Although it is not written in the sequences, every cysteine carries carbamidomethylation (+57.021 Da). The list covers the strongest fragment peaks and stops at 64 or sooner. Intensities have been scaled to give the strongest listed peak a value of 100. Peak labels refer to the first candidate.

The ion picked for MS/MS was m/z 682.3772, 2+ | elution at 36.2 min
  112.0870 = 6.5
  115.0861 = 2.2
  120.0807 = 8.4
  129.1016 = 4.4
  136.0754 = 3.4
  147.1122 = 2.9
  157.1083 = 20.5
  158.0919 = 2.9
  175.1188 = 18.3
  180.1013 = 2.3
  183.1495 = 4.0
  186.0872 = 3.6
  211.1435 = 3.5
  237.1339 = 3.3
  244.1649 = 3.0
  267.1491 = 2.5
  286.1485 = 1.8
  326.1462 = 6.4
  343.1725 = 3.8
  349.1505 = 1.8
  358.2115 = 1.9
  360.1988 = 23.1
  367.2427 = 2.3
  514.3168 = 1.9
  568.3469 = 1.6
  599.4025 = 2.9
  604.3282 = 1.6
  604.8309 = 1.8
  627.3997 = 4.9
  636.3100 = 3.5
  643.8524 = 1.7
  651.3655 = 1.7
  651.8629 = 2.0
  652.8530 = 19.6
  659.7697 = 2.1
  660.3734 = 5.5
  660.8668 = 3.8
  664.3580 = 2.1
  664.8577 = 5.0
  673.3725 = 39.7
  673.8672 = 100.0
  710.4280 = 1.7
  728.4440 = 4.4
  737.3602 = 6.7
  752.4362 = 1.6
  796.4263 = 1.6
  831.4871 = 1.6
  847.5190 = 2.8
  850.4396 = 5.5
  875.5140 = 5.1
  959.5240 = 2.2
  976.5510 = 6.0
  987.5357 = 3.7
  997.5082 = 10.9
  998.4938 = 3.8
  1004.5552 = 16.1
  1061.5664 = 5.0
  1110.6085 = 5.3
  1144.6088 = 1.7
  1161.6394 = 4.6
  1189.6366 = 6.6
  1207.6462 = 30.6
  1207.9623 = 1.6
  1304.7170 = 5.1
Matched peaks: 112.0870 = Imm-R-NH3 | 120.0807 = Imm-F | 157.1083 = y(1)-H2O+ | 158.0919 = y(1)-NH3+ | 175.1188 = y(1)+ | 183.1495 = internal PI-CO | 186.0872 = internal GQ | 211.1435 = internal PI | 237.1339 = b(2)-NH3+ | 286.1485 = y(2)-NH3+ | 343.1725 = y(3)-NH3+ | 358.2115 = internal PIF | 360.1988 = y(3)+ | 367.2427 = b(3)+ | 514.3168 = b(4)+ | 599.4025 = a(5)+ | 604.3282 = y(10)++ | 604.8309 = y(10)++ isotope | 627.3997 = b(5)+ | 636.3100 = y(5)+ | 673.3725 = precursor-H2O++ | 673.8672 = precursor-NH3++ | 710.4280 = b(6)-H2O+ | 728.4440 = b(6)+ | 737.3602 = y(6)+ | 847.5190 = a(7)+ | 850.4396 = y(7)+ | 875.5140 = b(7)+ | 987.5357 = b(8)-NH3+ | 997.5082 = y(8)+ | 1004.5552 = b(8)+ | 1161.6394 = a(10)+ | 1189.6366 = b(10)+ | 1207.6462 = y(10)+
Plausible peptides:
- RPIFITFEGQR (99%)
PTMs: none; Molecular formula: C63H98N18O16; Calculated mass: 1362.7408 Da; Precursor error: -0.7 ppm; Intensity explained: 77%; Bonds covered: 8 of 10; Observed mass: 1362.740 Da; Stretches of unproven order: P2-I3, G9-Q10

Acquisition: The sample: run type: standard. Acquired with HCD fragmentation. The peptides are synthetic standards.